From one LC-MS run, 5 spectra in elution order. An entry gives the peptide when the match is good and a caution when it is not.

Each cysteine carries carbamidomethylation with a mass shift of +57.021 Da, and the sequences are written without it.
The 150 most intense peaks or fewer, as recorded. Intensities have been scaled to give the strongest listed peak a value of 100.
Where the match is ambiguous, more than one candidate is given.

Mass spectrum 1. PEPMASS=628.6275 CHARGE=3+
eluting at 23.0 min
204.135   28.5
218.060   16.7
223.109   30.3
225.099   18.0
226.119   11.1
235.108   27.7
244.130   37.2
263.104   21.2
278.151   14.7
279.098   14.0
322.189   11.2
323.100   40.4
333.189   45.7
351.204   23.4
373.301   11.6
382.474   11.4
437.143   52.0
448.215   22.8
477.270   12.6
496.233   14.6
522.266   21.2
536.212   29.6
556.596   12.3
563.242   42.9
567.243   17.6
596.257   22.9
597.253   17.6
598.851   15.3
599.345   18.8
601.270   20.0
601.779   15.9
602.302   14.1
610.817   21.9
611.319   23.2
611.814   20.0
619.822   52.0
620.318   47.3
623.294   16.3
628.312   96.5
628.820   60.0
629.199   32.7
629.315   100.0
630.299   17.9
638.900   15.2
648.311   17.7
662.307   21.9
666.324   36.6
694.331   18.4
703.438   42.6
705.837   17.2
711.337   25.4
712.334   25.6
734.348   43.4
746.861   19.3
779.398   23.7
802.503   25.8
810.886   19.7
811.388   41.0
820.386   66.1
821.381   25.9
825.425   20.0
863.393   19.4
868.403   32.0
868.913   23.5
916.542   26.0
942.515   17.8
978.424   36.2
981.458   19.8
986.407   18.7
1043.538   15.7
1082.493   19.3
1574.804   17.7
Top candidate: FDEGRPM[Oxidation]TLGTVDDTGR via the M+1 peak (0.90)
Calculated monoisotopic mass: 1881.8527 Da | Matched intensity: 17% | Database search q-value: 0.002 | Neutral mass: 1882.861 Da (M+1 peak) | Residues the ladder does not order: E3-L9, G10-T11, T15-R17
Marked peaks:
- y_3, 333.189
- y_4, 448.215
- y_5, 563.242
- y_6, 662.307
- y_8, 820.386
- y_15++, 810.886
- y_16++, 868.403
- b_2, 263.104
- a_2, 235.108
- y_15++ iso1, 811.388

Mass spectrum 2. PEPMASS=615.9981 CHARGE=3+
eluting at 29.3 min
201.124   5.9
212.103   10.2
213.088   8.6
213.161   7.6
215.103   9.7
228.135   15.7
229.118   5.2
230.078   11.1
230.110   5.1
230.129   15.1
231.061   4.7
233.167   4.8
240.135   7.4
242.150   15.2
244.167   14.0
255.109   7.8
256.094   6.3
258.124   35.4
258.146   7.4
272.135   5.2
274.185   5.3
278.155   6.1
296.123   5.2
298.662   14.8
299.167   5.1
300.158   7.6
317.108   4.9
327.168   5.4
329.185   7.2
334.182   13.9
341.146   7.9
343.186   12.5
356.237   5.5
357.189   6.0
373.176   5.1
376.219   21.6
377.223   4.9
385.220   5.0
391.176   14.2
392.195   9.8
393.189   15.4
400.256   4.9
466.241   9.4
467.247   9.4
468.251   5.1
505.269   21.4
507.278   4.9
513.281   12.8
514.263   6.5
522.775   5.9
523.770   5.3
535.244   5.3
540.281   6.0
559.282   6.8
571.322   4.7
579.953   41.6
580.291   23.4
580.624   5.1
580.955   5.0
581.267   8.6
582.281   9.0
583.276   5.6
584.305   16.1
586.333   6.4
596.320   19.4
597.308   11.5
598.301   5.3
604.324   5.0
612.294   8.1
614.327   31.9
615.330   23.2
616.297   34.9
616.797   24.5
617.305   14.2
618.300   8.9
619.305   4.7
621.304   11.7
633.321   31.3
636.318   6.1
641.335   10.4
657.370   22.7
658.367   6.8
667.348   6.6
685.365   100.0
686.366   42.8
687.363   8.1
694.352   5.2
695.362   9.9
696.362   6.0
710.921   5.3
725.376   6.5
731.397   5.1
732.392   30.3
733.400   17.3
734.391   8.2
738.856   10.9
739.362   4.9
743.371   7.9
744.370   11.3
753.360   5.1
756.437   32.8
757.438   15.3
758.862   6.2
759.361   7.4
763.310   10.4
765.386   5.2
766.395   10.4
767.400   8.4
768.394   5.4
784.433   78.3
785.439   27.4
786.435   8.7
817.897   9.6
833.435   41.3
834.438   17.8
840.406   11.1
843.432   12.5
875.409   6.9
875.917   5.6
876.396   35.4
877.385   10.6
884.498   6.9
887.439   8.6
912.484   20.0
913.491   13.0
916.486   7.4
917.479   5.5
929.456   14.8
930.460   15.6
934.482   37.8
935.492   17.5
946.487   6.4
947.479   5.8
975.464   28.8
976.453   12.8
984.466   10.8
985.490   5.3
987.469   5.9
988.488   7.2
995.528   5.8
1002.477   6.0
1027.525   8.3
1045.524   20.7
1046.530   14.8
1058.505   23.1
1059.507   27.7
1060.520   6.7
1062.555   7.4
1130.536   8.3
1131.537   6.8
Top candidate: DRLQTAVQTTVQETQK (0.75)
Neutral mass: 1844.972 Da
Marked peaks:
- y_3, 376.219
- y_4, 505.269
- y_5, 633.321
- y_6, 732.392
- y_7, 833.435
- y_8, 934.482
- y_9, 1062.555
- y_12++, 667.348
- y_13++, 731.397
- b_2, 272.135
- b_3, 385.220
- b_4, 513.281
- b_5, 614.327
- b_6, 685.365
- b_6++, 343.186
- b_7, 784.433
- b_8, 912.484
- b_9++, 507.278
- y_2-NH3, 258.146
- y_8-H2O, 916.486
- y_9-NH3, 1045.524
- y_9-H2O++, 522.775
- b_2-NH3, 255.109
- b_5-H2O, 596.320
- b_5-NH3, 597.308
- b_5-H2O++, 298.662
- b_6-H2O++, 334.182
- b_9-H2O, 995.528
- a_5, 586.333
- a_6, 657.370
- a_7, 756.437
- a_8, 884.498
- internal VQT, 329.185
- b_5-H2O++ iso1, 299.167
- y_3 iso1, 377.223
- b_5 iso1, 615.330
- a_6 iso1, 658.367
- b_6 iso1, 686.366
- y_6 iso1, 733.400
- a_7 iso1, 757.438
- b_7 iso1, 785.439
- y_7 iso1, 834.438
- b_8 iso1, 913.491
- y_8 iso1, 935.492
- y_9-NH3 iso1, 1046.530

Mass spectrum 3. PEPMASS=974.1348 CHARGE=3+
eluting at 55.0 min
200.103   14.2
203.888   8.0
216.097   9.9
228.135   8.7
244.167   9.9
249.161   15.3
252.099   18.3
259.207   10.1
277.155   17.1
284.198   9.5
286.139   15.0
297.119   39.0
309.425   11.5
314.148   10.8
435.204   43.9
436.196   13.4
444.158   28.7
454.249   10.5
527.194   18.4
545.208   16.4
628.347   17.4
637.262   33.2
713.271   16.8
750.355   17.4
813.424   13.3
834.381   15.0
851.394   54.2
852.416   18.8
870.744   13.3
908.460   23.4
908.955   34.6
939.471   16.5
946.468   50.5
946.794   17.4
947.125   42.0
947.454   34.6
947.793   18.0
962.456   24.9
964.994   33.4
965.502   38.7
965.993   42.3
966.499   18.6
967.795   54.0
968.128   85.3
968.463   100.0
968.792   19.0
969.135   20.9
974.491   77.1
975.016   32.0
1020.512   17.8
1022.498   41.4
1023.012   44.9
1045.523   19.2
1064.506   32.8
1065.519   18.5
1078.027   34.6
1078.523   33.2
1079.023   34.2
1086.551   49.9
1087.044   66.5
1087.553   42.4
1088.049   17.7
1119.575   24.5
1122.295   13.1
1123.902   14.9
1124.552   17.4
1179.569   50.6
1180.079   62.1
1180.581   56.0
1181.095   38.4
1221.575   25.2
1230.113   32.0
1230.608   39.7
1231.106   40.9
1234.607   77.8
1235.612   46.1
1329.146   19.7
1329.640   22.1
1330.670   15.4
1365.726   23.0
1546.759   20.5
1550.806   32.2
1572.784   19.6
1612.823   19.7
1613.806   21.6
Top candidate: QANM[Oxidation]TWQDLNRPVDGLNVTISDMER via the M+1 peak (0.98)
Calculated monoisotopic mass: 2918.3651 Da | Matched intensity: 60% | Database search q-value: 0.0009 | Neutral mass: 2919.383 Da (M+1 peak) | Residues the ladder does not order: Q1-A2, N10-D14, G15-L16, N17-V18, S21-D22, M23-R25
Marked peaks:
- y_3, 435.204
- y_5, 637.262
- y_6, 750.355
- y_7, 851.394
- y_9, 1064.506
- y_11, 1234.607
- y_16++, 908.460
- y_17++, 964.994
- y_18++, 1022.498
- y_19++, 1086.551
- y_20++, 1179.569
- y_21++, 1230.113
- b_2, 200.103
- b_3, 314.148
- y_7-NH3, 834.381
- y_19-NH3++, 1078.027
- y_21-NH3++, 1221.575
- b_3-NH3, 297.119
- b_4-NH3, 444.158
- b_5-NH3, 545.208
- precursor-H2O+++, 967.795
- internal LN, 228.135
- internal DGL, 286.139
- y_16++ iso1, 908.955
- y_17++ iso1, 965.502
- precursor-H2O+++ iso1, 968.128
- precursor-H2O+++ iso2, 968.463
- precursor-H2O+++ iso3, 968.792
- y_9 iso1, 1065.519
- y_19-NH3++ iso1, 1078.523
- y_19-NH3++ iso2, 1079.023
- y_19++ iso1, 1087.044
- y_19++ iso2, 1087.553
- y_19++ iso3, 1088.049
- y_20++ iso1, 1180.079
- y_20++ iso2, 1180.581
- y_21++ iso1, 1230.608
- y_21++ iso2, 1231.106
- y_11 iso1, 1235.612

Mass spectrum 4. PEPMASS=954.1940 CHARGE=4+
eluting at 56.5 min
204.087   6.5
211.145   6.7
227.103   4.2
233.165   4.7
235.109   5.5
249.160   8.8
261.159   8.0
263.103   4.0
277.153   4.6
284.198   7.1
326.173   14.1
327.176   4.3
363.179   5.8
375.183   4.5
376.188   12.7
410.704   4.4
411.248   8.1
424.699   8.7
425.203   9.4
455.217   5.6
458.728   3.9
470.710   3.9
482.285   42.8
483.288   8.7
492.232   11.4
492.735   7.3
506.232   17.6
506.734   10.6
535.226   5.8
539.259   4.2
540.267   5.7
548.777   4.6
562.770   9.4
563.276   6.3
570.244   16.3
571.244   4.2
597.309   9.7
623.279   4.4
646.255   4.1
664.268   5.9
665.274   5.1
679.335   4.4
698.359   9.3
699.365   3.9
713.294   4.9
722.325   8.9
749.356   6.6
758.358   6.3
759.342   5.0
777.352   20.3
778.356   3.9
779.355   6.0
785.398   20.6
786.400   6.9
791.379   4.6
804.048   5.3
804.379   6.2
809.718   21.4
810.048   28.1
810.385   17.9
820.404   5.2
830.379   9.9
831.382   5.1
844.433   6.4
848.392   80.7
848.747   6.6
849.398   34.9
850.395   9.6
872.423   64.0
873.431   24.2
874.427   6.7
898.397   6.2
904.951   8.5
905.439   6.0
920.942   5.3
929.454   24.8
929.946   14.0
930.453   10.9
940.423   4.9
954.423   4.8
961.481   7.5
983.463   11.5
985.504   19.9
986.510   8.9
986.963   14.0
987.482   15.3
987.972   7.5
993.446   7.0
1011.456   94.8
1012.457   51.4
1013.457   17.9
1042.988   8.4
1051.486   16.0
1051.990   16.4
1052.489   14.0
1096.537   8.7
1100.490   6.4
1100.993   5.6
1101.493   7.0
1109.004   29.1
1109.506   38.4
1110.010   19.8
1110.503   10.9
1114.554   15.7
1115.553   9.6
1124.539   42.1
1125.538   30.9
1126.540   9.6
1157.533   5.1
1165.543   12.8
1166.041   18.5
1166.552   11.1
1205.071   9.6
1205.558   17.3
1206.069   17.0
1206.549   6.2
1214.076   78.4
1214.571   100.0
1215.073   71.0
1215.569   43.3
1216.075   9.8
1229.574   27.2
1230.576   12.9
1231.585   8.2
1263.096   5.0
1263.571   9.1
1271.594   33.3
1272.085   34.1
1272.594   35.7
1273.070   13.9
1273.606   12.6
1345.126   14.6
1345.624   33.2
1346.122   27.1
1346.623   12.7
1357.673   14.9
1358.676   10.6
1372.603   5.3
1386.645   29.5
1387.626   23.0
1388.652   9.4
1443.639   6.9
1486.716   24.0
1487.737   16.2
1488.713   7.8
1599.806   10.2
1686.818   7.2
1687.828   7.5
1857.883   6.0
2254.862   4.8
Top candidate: GPAHGDELAYLFDPLDEDGNSIEKDEISSTDAHVR via the M+1 peak (0.99)
Calculated monoisotopic mass: 3811.7449 Da | Matched intensity: 84% | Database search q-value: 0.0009 | Neutral mass: 3812.747 Da (M+1 peak) | Residues the ladder does not order: G1-H4, G5-D6, G19-N20, H33-R35
Marked peaks:
- y_3, 411.248
- y_4, 482.285
- y_5, 597.309
- y_6, 698.359
- y_7, 785.398
- y_8, 872.423
- y_9, 985.504
- y_10, 1114.554
- y_11, 1229.574
- y_12, 1357.673
- y_12++, 679.335
- y_13, 1486.716
- y_14, 1599.806
- y_15, 1686.818
- y_17, 1857.883
- y_17++, 929.454
- y_18++, 986.963
- y_19++, 1051.486
- y_20++, 1109.004
- y_21++, 1165.543
- y_22++, 1214.076
- y_22+++, 809.718
- y_24++, 1345.126
- b_4, 363.179
- b_6, 535.226
- b_7, 664.268
- b_8, 777.352
- b_9, 848.392
- b_9++, 424.699
- b_10, 1011.456
- b_10++, 506.232
- b_11, 1124.539
- b_11++, 562.770
- b_12, 1271.594
- b_13, 1386.645
- y_10-H2O, 1096.537
- y_10-H2O++, 548.777
- y_17-NH3++, 920.942
- y_19-NH3++, 1042.988
- y_20-NH3++, 1100.490
- y_22-H2O++, 1205.071
- y_22-NH3++, 1205.558
- b_7-H2O, 646.255
- b_8-H2O, 759.342
- b_9-H2O, 830.379
- b_10-H2O, 993.446
- a_8, 749.356
- a_10, 983.463
- internal PL, 211.145
- internal LF-CO, 233.165
- internal AY, 235.109
- internal YL-CO, 249.160
- internal LF, 261.159
- internal FD, 263.103
- internal YL, 277.153
- internal DPL, 326.173
- internal LFD, 376.188
- internal PLDE, 455.217
- internal PLDED, 570.244
- internal DPL iso1, 327.176
- b_9++ iso1, 425.203
- y_4 iso1, 483.288
- b_10++ iso1, 506.734
- b_11++ iso1, 563.276
- internal PLDED iso1, 571.244
- b_7 iso1, 665.274
- y_6 iso1, 699.365
- b_8 iso1, 778.356
- y_7 iso1, 786.400
- y_22+++ iso1, 810.048
- y_22+++ iso2, 810.385
- b_9-H2O iso1, 831.382
- b_9 iso1, 849.398
- b_9 iso2, 850.395
- y_8 iso1, 873.431
- y_8 iso2, 874.427
- y_9 iso1, 986.510
- b_10 iso1, 1012.457
- b_10 iso2, 1013.457
- y_19++ iso1, 1051.990
- y_19++ iso2, 1052.489
- y_20-NH3++ iso1, 1100.993
- y_20-NH3++ iso2, 1101.493
- y_20++ iso1, 1109.506
- y_20++ iso2, 1110.010
- y_20++ iso3, 1110.503
- y_10 iso1, 1115.553
- b_11 iso1, 1125.538
- b_11 iso2, 1126.540
- y_21++ iso1, 1166.041
- y_21++ iso2, 1166.552
- y_22-NH3++ iso1, 1206.069
- y_22++ iso1, 1214.571
- y_22++ iso2, 1215.073
- y_22++ iso3, 1215.569
- y_11 iso1, 1230.576
- y_11 iso2, 1231.585
- b_12 iso1, 1272.594
- b_12 iso2, 1273.606
- y_24++ iso1, 1345.624
- y_24++ iso2, 1346.122
- y_24++ iso3, 1346.623
- y_12 iso1, 1358.676
- y_15 iso1, 1687.828

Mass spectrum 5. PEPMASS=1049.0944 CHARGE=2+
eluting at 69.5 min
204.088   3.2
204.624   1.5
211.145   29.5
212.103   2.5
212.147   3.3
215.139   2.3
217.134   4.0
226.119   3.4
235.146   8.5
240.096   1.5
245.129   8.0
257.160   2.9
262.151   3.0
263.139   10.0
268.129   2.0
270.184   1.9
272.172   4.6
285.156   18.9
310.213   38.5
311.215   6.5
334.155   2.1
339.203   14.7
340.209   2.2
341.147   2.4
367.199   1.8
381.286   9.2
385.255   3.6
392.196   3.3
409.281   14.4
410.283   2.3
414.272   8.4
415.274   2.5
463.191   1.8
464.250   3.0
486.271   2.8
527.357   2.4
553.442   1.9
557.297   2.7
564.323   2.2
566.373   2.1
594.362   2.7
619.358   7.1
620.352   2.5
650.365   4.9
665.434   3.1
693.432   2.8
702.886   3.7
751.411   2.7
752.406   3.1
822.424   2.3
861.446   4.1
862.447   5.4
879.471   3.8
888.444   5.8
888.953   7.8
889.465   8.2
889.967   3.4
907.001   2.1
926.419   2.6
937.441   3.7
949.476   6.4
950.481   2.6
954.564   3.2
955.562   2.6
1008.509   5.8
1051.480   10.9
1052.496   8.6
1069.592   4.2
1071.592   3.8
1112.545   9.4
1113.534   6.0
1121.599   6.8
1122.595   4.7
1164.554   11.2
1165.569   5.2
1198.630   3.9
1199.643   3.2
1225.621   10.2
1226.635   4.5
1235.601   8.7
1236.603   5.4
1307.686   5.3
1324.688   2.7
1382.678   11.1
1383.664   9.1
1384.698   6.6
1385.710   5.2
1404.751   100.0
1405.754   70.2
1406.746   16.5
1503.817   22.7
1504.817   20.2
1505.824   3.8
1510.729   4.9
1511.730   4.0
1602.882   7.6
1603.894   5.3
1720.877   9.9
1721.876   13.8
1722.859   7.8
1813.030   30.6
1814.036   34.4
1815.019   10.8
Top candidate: NGIPLVVPSVLEQYQTALR (0.99)
Calculated monoisotopic mass: 2096.1630 Da | Matched intensity: 53% | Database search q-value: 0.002 | Neutral mass: 2096.174 Da | Residues the ladder does not order: N1-I3, P4-L5, S9-V10, Y14-R19
Marked peaks:
- y_6, 751.411
- y_7, 879.471
- y_8, 1008.509
- y_9, 1121.599
- y_11, 1307.686
- y_12, 1404.751
- y_12++, 702.886
- y_13, 1503.817
- y_13++, 752.406
- y_14, 1602.882
- y_16, 1813.030
- b_3, 285.156
- b_6, 594.362
- b_7, 693.432
- y_7-NH3, 862.447
- y_17-H2O++, 954.564
- b_3-NH3, 268.129
- a_3, 257.160
- a_7, 665.434
- internal PLV, 310.213
- internal PLVV, 409.281
- internal PLV iso1, 311.215
- internal PLVV iso1, 410.283
- y_9 iso1, 1122.595
- y_12 iso1, 1405.754
- y_12 iso2, 1406.746
- y_13 iso1, 1504.817
- y_13 iso2, 1505.824
- y_14 iso1, 1603.894
- y_16 iso1, 1814.036

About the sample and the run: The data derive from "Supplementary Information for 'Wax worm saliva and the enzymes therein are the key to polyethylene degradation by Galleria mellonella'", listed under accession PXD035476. The analysed material came from Galleria mellonella. The study asks whether wax worm (Galleria mellonella larva) saliva and its enzymes oxidize and depolymerize polyethylene. Saliva proteins were profiled by shotgun proteomics, and fractions from size exclusion and ion exchange chromatography were analysed to narrow down candidate oxidases. Digestion enzyme: trypsin. Analysis was carried out on Q Exactive HF.